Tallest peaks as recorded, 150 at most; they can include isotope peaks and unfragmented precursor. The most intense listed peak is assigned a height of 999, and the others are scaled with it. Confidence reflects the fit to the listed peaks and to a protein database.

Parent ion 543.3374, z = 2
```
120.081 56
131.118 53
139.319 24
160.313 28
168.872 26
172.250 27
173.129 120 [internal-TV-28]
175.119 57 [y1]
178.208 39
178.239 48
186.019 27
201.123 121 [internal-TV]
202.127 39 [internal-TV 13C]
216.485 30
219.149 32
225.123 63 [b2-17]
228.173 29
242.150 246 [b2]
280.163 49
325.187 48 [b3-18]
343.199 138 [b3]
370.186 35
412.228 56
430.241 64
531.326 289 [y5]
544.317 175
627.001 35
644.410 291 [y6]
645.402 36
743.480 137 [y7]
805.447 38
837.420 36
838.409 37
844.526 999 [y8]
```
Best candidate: LQTVLGSVLR
Estimated probability: 99%
PTMs: none; Molecular formula: C48H88N14O14; Mass error: -0.2 ppm; Bonds covered: 5 of 9; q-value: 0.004; Source protein: Phospholipase ABHD3 (LOC113500942, A0A7E5WAF7); Protein positions: 72-81

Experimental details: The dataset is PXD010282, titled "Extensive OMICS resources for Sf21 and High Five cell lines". The study covers Spodoptera frugiperda and Trichoplusia ni. The protease here was trypsin. These are deconvoluted peaks, so an ion of higher charge, the precursor included, can appear at its 1+ m/z.